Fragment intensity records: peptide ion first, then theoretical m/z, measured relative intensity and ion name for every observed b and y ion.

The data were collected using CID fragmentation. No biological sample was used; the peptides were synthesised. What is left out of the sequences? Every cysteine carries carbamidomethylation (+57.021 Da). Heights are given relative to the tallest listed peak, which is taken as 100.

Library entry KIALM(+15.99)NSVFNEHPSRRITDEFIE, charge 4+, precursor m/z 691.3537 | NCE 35
242.186(1) b(2)
261.145(2) y(2)
287.175(1) b(5)++
313.223(1) b(3)
344.197(1) b(6)++
387.713(2) b(7)++
408.213(1) y(3)
422.554(1) y(10)+++
426.307(1) b(4)
437.247(1) b(8)++
467.571(1) b(12)+++
499.922(1) b(13)+++
500.592(1) y(12)+++
510.781(1) b(9)++
511.761(1) y(8)++
528.933(1) b(14)+++
537.255(1) y(4)
543.606(1) y(13)+++
567.802(1) b(10)++
573.343(1) b(5)
581.620(1) y(14)+++
589.812(2) y(9)++
630.643(2) y(15)+++
632.324(1) b(11)++
633.328(1) y(10)++
652.282(1) y(5)
670.695(1) b(17)+++
687.386(1) b(6)
692.676(1) y(17)+++
700.853(1) b(12)++
730.691(1) y(18)+++
742.720(7) b(19)+++
749.380(1) b(13)++
750.384(2) y(12)++
753.330(1) y(6)
774.418(2) b(7)
779.702(2) y(19)+++
785.734(10) b(20)+++
814.905(3) y(13)++
817.397(2) y(20)+++
871.926(4) y(14)++
872.451(100) b(22)+++
873.486(71) b(8)
878.771(7) y(22)+++
945.461(18) y(15)++
994.995(4) y(16)++
1005.539(1) b(17)++
1020.555(1) b(9)
1022.515(1) y(8)
1038.511(1) y(17)++
1095.532(1) y(18)++
1113.576(1) b(19)++
1134.598(1) b(10)
1169.050(1) y(19)++
1178.097(1) b(20)++
1178.616(1) y(9)
1251.632(1) b(21)++
1261.111(1) y(21)++
1263.640(1) b(11)
1265.648(1) y(10)
1497.752(1) b(13)

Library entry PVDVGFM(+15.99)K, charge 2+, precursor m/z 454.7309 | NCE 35
147.113(1) y(1)
197.128(17) b(2)
294.148(2) y(2)
299.157(1) y(5)++
312.155(20) b(3)
406.205(1) y(7)++
411.224(9) b(4)
441.217(2) y(3)
468.245(1) b(5)
498.238(19) y(4)
597.307(17) y(5)
615.314(2) b(6)
712.333(100) y(6)
762.349(3) b(7)
811.402(12) y(7)

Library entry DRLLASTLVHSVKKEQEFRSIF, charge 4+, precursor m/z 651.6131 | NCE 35
193.113(1) b(3)++
272.135(2) b(2)
279.170(1) y(2)
285.174(1) b(5)++
335.190(1) y(5)++
366.202(1) y(3)
369.549(2) b(10)+++
379.214(2) b(7)++
385.219(1) b(3)
395.208(1) y(9)+++
398.559(1) b(11)+++
431.582(2) b(12)+++
435.756(2) b(8)++
437.907(2) y(10)+++
463.740(1) y(7)++
470.930(2) y(11)+++
474.281(1) b(13)+++
485.290(3) b(9)++
498.303(4) b(4)
516.979(6) b(14)+++
522.303(3) y(4)
528.261(3) y(8)++
545.626(74) y(13)+++
553.819(16) b(10)++
559.993(17) b(15)+++
569.341(16) b(5)
578.649(21) y(14)+++
592.309(15) y(9)++
597.336(22) b(11)++
602.679(3) b(16)+++
616.344(8) y(15)+++
650.027(1) y(16)+++
656.356(7) y(10)++
656.373(7) b(6)
669.372(17) y(5)
694.716(3) b(18)+++
702.716(2) y(18)+++
705.891(17) y(11)++
710.917(6) b(13)++
740.411(17) y(19)+++
746.750(8) b(19)+++
749.407(75) y(12)++
757.420(25) b(7)
774.965(7) b(14)++
775.761(12) b(20)+++
798.414(18) y(6)
813.455(23) b(21)+++
817.936(100) y(13)++
839.486(4) b(15)++
867.470(29) y(14)++
870.504(44) b(8)
903.515(1) b(16)++
924.012(7) y(15)++
926.473(13) y(7)
969.573(45) b(9)
974.536(2) y(16)++
1018.052(2) y(17)++
1041.571(2) b(18)++
1053.571(1) y(18)++
1055.516(10) y(8)
1106.632(1) b(10)
1110.113(1) y(19)++
1119.621(1) b(19)++
1163.137(1) b(20)++
1166.655(1) y(20)++
1183.611(5) y(9)
1193.664(1) b(11)
1219.679(1) b(21)++
1292.732(1) b(12)
1311.706(2) y(10)
1410.774(1) y(11)
1420.827(1) b(13)
1497.806(1) y(12)
1634.865(1) y(13)

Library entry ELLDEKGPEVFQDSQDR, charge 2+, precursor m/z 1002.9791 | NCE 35
290.146(1) y(2)
418.204(1) y(3)
471.245(2) b(4)
505.237(20) y(4)
506.253(1) b(9)++
562.254(1) y(9)++
600.288(4) b(5)
610.781(1) y(10)++
620.263(5) y(5)
639.291(3) y(11)++
693.351(1) b(12)++
703.339(12) y(12)++
728.383(3) b(6)
748.322(7) y(6)
750.864(2) b(13)++
767.860(53) y(13)++
785.404(6) b(7)
794.380(1) b(14)++
825.374(8) y(14)++
881.916(8) y(15)++
895.390(30) y(7)
938.458(19) y(16)++
994.459(100) y(8)
1011.499(1) b(9)
1110.568(7) b(10)
1123.501(2) y(9)
1220.554(32) y(10)
1257.636(3) b(11)
1277.576(100) y(11)
1385.695(3) b(12)
1405.671(12) y(12)
1500.722(18) b(13)
1534.713(4) y(13)
1587.754(1) b(14)
1649.740(3) y(14)
1715.812(1) b(15)
1762.824(1) y(15)
1830.839(7) b(16)
1875.908(1) y(16)

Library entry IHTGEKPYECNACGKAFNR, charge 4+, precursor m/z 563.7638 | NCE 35
175.119(1) y(1)
205.113(1) b(4)++
212.459(1) y(5)+++
218.619(1) y(3)++
251.150(55) b(2)
254.137(1) y(4)++
255.141(1) b(7)+++
269.635(1) b(5)++
289.162(1) y(2)
308.489(1) y(8)+++
309.496(1) b(8)+++
318.185(1) y(5)++
333.682(1) b(6)++
346.503(4) y(9)+++
346.696(4) y(6)++
352.198(6) b(3)
352.510(6) b(9)+++
382.208(1) b(7)++
409.219(1) b(4)
426.711(3) y(7)++
436.230(8) y(3)
462.229(4) y(8)++
463.740(1) b(8)++
467.547(1) b(12)+++
497.215(2) y(12)+++
507.267(25) y(4)
519.251(8) y(9)++
528.261(5) b(9)++
529.566(44) y(13)+++
538.262(11) b(5)
572.264(21) y(14)+++
582.596(1) b(15)+++
599.266(21) y(10)++
606.275(1) b(16)+++
608.277(2) b(10)++
615.279(3) y(15)+++
634.286(100) y(16)+++
635.362(6) y(5)
655.298(5) b(17)+++
663.788(14) y(11)++
665.298(3) b(11)++
666.357(6) b(6)
692.384(12) y(6)
693.312(6) b(18)+++
700.817(3) b(12)++
745.319(6) y(12)++
763.410(3) b(7)
780.832(1) b(13)++
793.846(62) y(13)++
852.414(4) y(7)
857.893(3) y(14)++
923.452(1) y(8)
926.473(1) b(8)
950.925(2) y(16)++
982.443(1) b(17)++
1001.449(1) y(17)++
1037.495(1) y(9)
1039.465(1) b(18)++
1055.516(1) b(9)
1197.525(1) y(10)
1326.568(1) y(11)